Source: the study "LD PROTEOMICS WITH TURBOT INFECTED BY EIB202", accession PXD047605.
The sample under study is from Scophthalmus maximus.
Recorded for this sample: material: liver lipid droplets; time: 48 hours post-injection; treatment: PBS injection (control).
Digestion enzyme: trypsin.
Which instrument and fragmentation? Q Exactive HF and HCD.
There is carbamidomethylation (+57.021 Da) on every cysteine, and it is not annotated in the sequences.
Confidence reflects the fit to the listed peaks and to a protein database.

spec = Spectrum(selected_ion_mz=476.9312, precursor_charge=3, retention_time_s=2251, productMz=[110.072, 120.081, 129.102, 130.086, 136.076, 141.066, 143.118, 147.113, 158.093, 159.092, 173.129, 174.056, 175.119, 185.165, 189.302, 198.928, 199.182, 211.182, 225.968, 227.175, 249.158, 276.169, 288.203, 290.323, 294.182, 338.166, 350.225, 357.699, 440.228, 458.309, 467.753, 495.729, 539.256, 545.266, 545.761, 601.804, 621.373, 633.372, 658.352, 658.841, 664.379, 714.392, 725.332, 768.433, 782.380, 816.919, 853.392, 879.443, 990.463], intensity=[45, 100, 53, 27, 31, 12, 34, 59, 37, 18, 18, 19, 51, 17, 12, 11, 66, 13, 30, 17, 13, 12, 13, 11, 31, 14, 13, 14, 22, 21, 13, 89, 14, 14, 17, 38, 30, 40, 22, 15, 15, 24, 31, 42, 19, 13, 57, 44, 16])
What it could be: {"LLLVHGAWSYNR": "99%"}
PTMs: none | Molecular formula: C67H101N19O16 | Precursor mass error: +3.1 ppm | Matched intensity: 39% | Cleavages seen: 8 of 11 | Measured neutral mass: 1427.772 Da | Order not fixed by the main ion series: G6-A7, S9-N11
Fragment assignments:
495.729	y8++
199.182	a2
853.392	y7
175.119	y1
110.072	Imm-H
601.804	y10++
158.093	y1-NH3
725.332	y5
136.076	Imm-Y
658.352	y11++
159.092	Imm-W
227.175	b2
990.463	y8
539.256	y4
545.266	y9++